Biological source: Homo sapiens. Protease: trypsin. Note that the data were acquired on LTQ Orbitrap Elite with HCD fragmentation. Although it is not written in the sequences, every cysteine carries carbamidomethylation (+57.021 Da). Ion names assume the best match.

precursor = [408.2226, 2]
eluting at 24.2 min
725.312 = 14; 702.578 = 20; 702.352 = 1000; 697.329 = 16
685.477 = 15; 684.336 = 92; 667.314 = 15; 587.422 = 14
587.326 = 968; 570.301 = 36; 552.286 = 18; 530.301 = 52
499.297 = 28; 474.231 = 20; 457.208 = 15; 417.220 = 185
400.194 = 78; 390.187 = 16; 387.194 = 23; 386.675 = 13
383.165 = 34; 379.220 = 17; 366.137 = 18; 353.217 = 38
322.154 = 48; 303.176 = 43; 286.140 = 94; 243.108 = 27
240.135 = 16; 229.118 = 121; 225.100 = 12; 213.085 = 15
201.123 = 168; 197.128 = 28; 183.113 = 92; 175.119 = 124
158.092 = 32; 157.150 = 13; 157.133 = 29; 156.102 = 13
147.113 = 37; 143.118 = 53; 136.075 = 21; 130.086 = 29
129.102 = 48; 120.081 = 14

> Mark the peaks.
175.119	y1 +R
303.176	y2 +Q
417.220	y3 +N
530.301	y4 +I
587.326	y5 +G
702.352	y6 +D
229.118	b2 +ID
286.140	b3 +G
158.092	y1-NH3
400.194	y3-NH3
570.301	y5-NH3
684.336	y6-H2O
201.123	a2
243.108	internal-NQ

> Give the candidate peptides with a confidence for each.
IDGINQR [99%]